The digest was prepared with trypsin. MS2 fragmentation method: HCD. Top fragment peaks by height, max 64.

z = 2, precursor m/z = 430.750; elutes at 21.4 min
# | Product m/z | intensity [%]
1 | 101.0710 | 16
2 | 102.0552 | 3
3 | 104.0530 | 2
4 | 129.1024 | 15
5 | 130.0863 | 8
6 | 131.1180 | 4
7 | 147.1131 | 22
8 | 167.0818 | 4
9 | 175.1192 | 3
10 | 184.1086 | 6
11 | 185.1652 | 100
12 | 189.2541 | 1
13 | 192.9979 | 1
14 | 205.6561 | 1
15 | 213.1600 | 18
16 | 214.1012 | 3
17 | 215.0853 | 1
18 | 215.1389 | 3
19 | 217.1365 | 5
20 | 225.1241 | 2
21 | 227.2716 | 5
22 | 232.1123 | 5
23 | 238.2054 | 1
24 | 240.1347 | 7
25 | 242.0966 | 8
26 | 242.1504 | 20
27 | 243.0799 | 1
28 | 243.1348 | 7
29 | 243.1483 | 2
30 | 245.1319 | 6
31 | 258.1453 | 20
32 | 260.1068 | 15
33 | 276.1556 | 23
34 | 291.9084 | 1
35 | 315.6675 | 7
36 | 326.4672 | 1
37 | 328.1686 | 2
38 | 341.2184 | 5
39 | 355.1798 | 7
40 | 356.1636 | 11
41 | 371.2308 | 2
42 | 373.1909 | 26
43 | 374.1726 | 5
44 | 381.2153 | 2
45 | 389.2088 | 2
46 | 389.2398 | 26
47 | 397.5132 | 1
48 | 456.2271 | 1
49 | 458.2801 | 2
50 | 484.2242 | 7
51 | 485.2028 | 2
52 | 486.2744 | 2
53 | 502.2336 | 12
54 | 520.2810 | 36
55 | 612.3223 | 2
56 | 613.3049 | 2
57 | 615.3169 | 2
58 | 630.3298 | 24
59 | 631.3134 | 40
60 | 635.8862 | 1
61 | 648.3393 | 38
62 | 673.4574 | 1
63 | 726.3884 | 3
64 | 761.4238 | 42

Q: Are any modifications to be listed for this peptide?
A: No.

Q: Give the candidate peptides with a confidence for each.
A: VLQMLEK 99%

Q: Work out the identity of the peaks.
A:
101.07	immonium Q
102.06	immonium E
104.05	immonium M
129.10	y1-H2O
130.09	y1-NH3
147.11	y1
185.17	a2
213.16	b2
215.14	internal-LE-CO
217.14	internal-ML-CO
225.12	internal-LE-H2O
232.11	internal-QM-CO
242.15	internal-LQ
243.13	internal-LE
245.13	internal-ML
258.15	y2-H2O
260.11	internal-QM
276.16	y2
315.67	y5-H2O²⁺
341.22	b3
356.16	internal-MLE-H2O
371.23	y3-H2O
373.19	internal-LQM
374.17	internal-MLE
381.22	y6²⁺
389.24	y3
486.27	internal-LQML
502.23	internal-QMLE
520.28	y4
630.33	y5-H2O
631.31	y5-NH3
648.34	y5
761.42	y6

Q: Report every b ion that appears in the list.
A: b2 and b3.

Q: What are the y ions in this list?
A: y1, y2, y3, y4, y5 and y6.

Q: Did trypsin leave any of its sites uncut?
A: No.

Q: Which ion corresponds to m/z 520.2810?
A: m/z 520.2810 is y4: the last 4 residues (MLEK), charge 1+.